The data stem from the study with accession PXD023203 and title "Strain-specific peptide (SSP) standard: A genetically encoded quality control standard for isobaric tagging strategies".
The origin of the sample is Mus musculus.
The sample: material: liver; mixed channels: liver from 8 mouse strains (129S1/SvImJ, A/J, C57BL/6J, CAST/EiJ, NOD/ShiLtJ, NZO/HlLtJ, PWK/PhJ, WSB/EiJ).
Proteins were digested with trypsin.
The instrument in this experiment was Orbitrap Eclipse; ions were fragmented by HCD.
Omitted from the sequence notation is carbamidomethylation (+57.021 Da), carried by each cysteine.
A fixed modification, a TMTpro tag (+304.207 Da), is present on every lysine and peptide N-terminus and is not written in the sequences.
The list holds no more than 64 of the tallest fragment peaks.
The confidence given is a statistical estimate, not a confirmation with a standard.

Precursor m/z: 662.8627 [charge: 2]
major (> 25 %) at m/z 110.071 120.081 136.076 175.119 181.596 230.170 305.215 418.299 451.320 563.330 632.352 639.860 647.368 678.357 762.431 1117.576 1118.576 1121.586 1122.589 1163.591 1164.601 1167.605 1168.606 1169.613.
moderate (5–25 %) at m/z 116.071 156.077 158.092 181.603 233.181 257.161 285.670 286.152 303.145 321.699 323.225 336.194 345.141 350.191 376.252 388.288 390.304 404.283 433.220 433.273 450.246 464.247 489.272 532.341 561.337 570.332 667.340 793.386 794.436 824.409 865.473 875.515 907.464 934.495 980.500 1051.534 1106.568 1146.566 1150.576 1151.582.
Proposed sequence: LNDFAS(fo)AVR (85%)
Calculated monoisotopic mass: 1323.7108 Da
Error: +0.1 ppm
Backbone bonds with an ion: 8 of 8
Protein match: Cytochrome c oxidase subunit 5A, mitochondrial (Cox5a, P12787)
Order taken from the database: none
Matched peaks: 175.119 y1; 678.357 y6; 793.386 y7; 418.299 b1; 532.341 b2; 647.368 b3; 794.436 b4; 865.473 b5; 980.500 b6; 1051.534 b7; 158.092 y1-NH3; 257.161 y2-NH3; 390.304 a1; 120.081 immonium F; 305.215 tag ion